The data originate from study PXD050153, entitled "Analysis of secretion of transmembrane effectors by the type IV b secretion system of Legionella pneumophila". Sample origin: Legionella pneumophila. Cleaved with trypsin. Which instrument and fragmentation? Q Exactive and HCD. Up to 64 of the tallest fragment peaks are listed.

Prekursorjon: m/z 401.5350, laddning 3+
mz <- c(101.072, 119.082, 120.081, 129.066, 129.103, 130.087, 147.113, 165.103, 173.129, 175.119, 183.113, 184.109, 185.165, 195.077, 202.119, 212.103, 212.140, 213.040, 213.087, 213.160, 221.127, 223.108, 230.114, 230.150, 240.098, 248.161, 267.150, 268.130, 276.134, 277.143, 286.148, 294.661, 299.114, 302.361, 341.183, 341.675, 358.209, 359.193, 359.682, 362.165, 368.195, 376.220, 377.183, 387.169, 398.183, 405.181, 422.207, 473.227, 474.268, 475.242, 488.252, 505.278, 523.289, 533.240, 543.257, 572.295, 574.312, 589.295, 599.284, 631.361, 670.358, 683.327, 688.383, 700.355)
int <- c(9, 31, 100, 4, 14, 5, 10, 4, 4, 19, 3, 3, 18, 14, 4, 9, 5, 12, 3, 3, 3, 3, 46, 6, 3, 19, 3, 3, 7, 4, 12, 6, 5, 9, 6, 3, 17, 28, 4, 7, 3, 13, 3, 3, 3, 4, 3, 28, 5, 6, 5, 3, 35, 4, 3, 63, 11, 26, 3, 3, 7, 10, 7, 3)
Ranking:
- M(+15.99)KEQFFQTK: 99%
Elemental formula: C54H83N13O16S; Calculated monoisotopic mass: 1201.5801 Da; Precursor error: +2.5 ppm; Intensity explained: 40%; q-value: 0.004; Residues the ladder does not order: M1-E3
Ion assignments:
  101.072 immonium Q
  120.081 immonium F
  129.103 y1-H2O
  130.087 y1-NH3
  147.113 y1
  212.140 b2-CH4SO
  230.150 y2-H2O
  248.161 y2
  341.183 b3-CH4SO
  358.209 y3-H2O
  359.193 y3-NH3
  376.220 y3
  377.183 a3
  387.169 b3-H2O
  405.181 b3
  505.278 y4-H2O
  523.289 y4
  533.240 b4
  670.358 y5